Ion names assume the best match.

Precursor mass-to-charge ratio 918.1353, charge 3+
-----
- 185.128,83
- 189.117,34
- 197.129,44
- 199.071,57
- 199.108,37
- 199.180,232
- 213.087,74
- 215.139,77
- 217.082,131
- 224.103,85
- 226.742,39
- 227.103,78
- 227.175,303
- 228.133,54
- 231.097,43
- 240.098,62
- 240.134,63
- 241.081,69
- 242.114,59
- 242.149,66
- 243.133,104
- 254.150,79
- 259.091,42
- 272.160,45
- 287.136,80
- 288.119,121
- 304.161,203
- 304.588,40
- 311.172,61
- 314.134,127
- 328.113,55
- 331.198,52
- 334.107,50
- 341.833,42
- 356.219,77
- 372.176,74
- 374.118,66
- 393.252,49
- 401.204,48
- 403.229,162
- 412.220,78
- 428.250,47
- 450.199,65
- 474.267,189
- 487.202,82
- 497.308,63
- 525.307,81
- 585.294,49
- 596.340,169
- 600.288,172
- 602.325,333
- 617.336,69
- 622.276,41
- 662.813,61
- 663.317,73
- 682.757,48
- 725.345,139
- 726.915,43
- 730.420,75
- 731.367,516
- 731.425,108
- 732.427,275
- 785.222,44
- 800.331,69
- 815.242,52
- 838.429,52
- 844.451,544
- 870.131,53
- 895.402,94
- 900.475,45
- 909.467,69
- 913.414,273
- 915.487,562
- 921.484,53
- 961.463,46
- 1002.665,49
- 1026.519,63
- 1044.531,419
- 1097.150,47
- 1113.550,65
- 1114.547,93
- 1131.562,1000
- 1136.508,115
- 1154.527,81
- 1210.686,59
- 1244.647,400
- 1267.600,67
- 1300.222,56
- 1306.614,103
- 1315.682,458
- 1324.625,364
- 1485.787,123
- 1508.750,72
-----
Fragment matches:
ion	m/z
y10	1131.562
y8	915.487
y7	844.451
y6	731.367
y12	1315.682
y9	1044.531
y11	1244.647
b13	1324.625
y5	602.325
b2	227.175
b8	913.414
a2	199.180
y2	304.161
y4	474.267
b5	600.288
y3	403.229
int. DT	217.082
int. PDT	314.134
y14	1485.787
int. SEA	288.119
b11-H2O	1136.508
int. LE	243.133
b13-H2O	1306.614
b8-H2O	895.402
int. PGS-H2O	224.103
int. IA	185.128
int. LEED	487.202
b11	1154.527
y2-NH3	287.136
int. AIS-H2O	254.150
int. PGSLG	412.220
int. LE-CO	215.139
b3	356.219
int. LEE	372.176
int. DP	213.087
b15	1508.750
int. EE-H2O	241.081
b12	1267.600
int. GIA	242.149
int. EED	374.118
y10-H2O	1113.550
y9-H2O	1026.519
int. PGS	242.114
int. DT-H2O	199.071
int. DPD	328.113
y5-NH3	585.294
int. AISE	401.204
int. AIS	272.160
int. EE-CO	231.097
int. EE	259.091
int. TP	199.108
Proposed peptide: ILEEDPDTPGSLGIAISEAIEQAVER (99%)
PTMs: none; Chemical formula: C118H194N30O45; Calculated monoisotopic mass: 2751.3814 Da; Precursor mass error: +1.0 ppm; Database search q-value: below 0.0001; Protein: Tryptophan synthase beta chain (trpB-2, Q8KFX8); Residues: 196-221; Measured neutral mass: 2751.384 Da; Residues whose order the peaks leave open: E4-D5, P6-T8, P9-S11, E25-R26

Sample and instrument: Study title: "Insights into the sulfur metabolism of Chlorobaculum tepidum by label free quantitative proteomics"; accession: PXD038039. The sample derives from Chlorobaculum tepidum TLS. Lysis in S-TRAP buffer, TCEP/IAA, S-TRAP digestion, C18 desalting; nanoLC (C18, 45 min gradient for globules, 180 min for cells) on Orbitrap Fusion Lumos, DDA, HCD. Recorded for this sample: material: whole cell lysate; time: 40 hours post incubation. Proteins were proteolysed with trypsin. Peptides were fragmented with HCD.